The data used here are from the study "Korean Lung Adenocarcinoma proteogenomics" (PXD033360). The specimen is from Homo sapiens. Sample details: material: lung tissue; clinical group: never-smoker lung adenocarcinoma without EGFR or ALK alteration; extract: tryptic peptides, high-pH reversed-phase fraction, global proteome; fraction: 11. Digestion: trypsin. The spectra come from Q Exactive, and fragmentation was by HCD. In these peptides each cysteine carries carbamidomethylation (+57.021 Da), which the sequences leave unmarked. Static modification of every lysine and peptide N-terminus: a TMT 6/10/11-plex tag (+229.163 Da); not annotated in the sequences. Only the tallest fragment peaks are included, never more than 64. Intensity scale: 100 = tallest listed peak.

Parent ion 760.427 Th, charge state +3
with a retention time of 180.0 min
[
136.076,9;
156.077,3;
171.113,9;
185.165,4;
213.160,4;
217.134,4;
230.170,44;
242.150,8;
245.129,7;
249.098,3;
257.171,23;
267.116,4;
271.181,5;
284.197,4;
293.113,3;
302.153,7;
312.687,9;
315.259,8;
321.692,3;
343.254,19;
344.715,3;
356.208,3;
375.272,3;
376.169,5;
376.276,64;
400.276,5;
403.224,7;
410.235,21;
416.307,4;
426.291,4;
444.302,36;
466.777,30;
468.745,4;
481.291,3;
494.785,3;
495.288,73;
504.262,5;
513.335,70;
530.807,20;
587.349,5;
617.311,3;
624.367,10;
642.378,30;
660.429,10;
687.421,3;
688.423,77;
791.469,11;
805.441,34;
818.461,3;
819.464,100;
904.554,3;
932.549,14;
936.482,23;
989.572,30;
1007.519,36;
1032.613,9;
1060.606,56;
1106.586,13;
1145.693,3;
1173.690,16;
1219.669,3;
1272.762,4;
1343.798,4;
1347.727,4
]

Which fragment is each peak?
imm(Y) (136.076) | internal LG (171.113) | internal LV-CO (185.165) | internal LV (213.160) | internal PF-CO (217.134) | cleaved tag (230.170) | internal LGA (242.150) | internal PF (245.129) | y2++ (257.171) | internal ALV (284.197) | internal YE (293.113) | internal MLG (302.153) | y3-H2O++ (312.687) | a1+ (315.259) | y3++ (321.692) | b1+ (343.254) | internal PFM (376.169) | y1+ (376.276) | y4++ (403.224) | a2+ (416.307) | b2-H2O+ (426.291) | b2+ (444.302) | y5++ (468.745) | y6++ (504.262) | y2+ (513.335) | internal PFMLGA (617.311) | y3-H2O+ (624.367) | y3+ (642.378) | a4+ (660.429) | b4+ (688.423) | a5+ (791.469) | y4+ (805.441) | b5+ (819.464) | a6+ (904.554) | b6+ (932.549) | y5+ (936.482) | b7+ (989.572) | y6+ (1007.519) | a8+ (1032.613) | b8+ (1060.606) | y7+ (1106.586) | a9+ (1145.693) | b9+ (1173.690) | y8+ (1219.669) | b10+ (1272.762) | b11+ (1343.798) | y10+ (1347.727)

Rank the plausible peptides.
LTPFMLGALVAMYEHK (very strong, 99%)